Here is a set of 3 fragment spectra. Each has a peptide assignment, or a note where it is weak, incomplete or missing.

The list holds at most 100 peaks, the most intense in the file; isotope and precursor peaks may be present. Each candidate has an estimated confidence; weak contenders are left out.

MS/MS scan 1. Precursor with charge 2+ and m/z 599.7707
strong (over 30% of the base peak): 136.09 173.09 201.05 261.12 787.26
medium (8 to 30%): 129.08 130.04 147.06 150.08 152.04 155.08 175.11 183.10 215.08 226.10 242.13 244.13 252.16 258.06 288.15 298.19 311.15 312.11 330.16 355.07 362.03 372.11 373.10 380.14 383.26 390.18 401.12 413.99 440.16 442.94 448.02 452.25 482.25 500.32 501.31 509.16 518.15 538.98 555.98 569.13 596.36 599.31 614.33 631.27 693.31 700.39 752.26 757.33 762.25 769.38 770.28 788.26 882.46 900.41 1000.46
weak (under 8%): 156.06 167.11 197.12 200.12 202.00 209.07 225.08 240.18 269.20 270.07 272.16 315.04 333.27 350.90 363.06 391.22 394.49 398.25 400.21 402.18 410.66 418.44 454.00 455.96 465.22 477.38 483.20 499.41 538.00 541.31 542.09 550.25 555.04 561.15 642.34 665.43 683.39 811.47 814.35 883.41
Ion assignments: 147.06 y1 | 261.12 y2 | 390.18 y3 | 518.15 y4 | 631.27 y5 | 201.05 b2 | 401.12 b4 | 129.08 y1-18 | 244.13 y2-17 | 614.33 y5-17 | 700.39 y6-98 | 787.26 y7-98 | 900.41 y8-98 | 183.10 b2-18 | 383.26 b4-18 | 550.25 b5-18 | 173.09 a2 | 391.22 y3+i | 788.26 y7-98+i
Top candidate: AEISS(ph)IQENK
How sure: 90%
Lower-ranked matches: AEIS(ph)SIQENK, 5%
Same sequence; the site is what is uncertain.
Calculated monoisotopic mass: 1197.5278 Da | Error: -0.8 ppm | Share of listed intensity explained: 36% | From protein: Ankycorbin (Rai14, Q9EP71) | Taxon: Mus musculus

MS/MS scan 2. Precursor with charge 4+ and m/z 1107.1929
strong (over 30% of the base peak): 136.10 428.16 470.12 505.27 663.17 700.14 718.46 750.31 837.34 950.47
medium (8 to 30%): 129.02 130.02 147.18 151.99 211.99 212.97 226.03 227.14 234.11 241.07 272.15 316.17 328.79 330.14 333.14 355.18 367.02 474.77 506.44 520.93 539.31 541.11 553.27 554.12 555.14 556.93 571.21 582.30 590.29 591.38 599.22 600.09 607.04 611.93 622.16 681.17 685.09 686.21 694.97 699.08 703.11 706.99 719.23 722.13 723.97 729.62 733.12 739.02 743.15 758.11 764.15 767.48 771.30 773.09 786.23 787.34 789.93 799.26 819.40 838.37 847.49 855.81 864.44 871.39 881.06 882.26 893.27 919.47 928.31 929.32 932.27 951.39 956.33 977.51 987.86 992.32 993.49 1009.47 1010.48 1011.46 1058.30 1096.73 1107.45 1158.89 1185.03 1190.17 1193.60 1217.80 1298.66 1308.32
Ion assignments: none
Top candidate: unidentified

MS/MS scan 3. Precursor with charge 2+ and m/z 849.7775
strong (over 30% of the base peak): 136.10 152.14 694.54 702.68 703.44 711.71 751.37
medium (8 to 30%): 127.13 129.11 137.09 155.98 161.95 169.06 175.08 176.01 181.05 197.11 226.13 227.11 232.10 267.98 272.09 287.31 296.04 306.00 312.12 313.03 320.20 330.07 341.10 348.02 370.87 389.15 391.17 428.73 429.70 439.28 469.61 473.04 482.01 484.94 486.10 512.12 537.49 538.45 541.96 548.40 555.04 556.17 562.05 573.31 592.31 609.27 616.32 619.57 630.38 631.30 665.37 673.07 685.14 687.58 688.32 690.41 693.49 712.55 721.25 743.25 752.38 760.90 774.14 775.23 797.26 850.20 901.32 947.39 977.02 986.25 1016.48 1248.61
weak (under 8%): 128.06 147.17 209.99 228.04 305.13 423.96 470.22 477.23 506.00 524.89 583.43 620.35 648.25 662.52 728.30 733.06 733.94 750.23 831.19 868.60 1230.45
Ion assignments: 175.08 y1 | 391.17 y3 | 477.23 y7(2+) | 690.41 y11(2+) | 320.20 b2 | 631.30 b5 | 573.31 y5-98 | 688.32 y6-98 | 389.15 b3-98 | 470.22 b3-17 | 648.25 b6-98 | 728.30 b6-18 | 129.11 a1 | 136.10 Y immonium
Top candidate: RYS(ph)GSDS(ph)DS(ph)ISER
How sure: 35%
Lower-ranked matches: RYS(ph)GSDS(ph)DSIS(ph)ER, 25%; RYSGS(ph)DS(ph)DS(ph)ISER, 10%; RYS(ph)GS(ph)DSDS(ph)ISER, 5%
Same sequence; the site is what is uncertain.

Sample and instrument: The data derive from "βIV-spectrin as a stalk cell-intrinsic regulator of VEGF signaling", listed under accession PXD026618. This one is from Mus musculus. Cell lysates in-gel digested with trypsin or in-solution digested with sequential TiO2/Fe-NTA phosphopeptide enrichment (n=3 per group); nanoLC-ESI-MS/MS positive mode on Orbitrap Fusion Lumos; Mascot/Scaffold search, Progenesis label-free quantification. The peptides were measured on Orbitrap Fusion Lumos. Expect fragment mass errors of up to 0.5 m/z.